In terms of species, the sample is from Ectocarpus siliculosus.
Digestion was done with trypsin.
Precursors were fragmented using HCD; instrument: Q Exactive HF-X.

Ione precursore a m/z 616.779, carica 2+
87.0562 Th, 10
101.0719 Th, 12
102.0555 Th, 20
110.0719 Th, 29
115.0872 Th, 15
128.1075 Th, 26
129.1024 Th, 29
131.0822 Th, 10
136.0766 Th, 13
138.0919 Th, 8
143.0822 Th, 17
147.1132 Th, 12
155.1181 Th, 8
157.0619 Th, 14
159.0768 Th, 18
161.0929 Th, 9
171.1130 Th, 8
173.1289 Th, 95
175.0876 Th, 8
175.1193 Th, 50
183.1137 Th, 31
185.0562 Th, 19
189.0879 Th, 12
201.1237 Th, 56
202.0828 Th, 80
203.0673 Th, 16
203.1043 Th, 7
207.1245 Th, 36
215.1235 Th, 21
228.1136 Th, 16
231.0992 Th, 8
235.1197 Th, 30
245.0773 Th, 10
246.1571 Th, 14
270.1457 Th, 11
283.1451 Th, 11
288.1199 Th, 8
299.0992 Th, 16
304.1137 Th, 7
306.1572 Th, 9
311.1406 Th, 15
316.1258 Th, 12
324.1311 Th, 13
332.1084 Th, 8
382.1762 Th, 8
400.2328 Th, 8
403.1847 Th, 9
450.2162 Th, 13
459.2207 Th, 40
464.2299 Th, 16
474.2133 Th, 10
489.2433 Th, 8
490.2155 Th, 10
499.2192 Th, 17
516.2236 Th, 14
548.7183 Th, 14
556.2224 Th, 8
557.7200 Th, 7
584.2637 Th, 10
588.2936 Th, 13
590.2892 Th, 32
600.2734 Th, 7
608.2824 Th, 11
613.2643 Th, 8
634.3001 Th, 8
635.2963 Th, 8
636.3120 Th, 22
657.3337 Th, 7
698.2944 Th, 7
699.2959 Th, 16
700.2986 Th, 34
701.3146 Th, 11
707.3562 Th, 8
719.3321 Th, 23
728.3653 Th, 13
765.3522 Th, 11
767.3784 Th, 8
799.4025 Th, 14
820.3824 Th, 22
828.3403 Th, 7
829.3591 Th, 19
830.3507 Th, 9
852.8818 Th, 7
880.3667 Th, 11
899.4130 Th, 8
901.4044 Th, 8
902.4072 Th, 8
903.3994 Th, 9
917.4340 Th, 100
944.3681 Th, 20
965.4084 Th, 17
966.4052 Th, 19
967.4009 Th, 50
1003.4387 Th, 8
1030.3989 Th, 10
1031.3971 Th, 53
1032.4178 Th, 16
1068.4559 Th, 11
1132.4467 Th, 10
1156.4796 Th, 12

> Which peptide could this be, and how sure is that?
SNNPTETNAER
Match probability: 99%
Not ruled out: nothing close

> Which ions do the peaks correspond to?
917.4340 -> y8; 202.0828 -> b2; 175.1193 -> y1; 459.2207 -> y8^2; 590.2892 -> y5; 719.3321 -> y6; 820.3824 -> y7; 102.0555 -> imm E; 185.0562 -> b2-17; 299.0992 -> b3-17; 450.2162 -> y8-18^2; 316.1258 -> b3; 87.0562 -> imm N; 489.2433 -> y4

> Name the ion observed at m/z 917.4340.
m/z: 917.4340 | Ion: y8 | Description: the last 8 residues (PTETNAER), charge 1+

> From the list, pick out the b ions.
b2 and b3.

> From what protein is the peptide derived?
DUF547 domain-containing protein (Esi_0021_0059, D7FR47), residues 74 to 84.

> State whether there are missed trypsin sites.
Count: 0.